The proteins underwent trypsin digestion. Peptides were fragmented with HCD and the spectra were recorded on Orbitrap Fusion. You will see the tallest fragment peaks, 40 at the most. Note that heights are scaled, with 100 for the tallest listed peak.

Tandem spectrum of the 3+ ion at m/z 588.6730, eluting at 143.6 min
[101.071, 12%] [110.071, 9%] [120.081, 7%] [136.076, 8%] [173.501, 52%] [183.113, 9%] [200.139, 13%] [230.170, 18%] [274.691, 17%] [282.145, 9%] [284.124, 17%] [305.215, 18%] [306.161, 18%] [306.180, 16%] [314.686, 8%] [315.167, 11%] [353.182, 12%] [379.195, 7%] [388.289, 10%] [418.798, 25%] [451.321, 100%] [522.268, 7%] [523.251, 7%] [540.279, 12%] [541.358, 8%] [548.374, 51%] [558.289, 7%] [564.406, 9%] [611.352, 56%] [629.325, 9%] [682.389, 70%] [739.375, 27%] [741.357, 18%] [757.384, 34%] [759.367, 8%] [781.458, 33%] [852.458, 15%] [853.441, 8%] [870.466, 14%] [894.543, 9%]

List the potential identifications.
{"QVAASTAQLLVAC(+57.02)K(+304.21)": 0.99}

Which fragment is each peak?
451.321 y1
682.389 y3
611.352 y2
757.384 b8
781.458 y4
739.375 b8-H2O
305.215 tag ion
306.180 y2++
852.458 b9-H2O
870.466 b9
200.139 a2
101.071 a1
353.182 b4-NH3
540.279 b6-H2O
282.145 b3-NH3
894.543 y5
629.325 b7
853.441 b9-NH3
558.289 b6

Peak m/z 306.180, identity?
It is y2++ at m/z 306.180: the last 2 residues (CK), charge 2+.

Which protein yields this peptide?
Talin-1 (Tln1, P26039), residues 2430 to 2443 (shared; other genes: 1).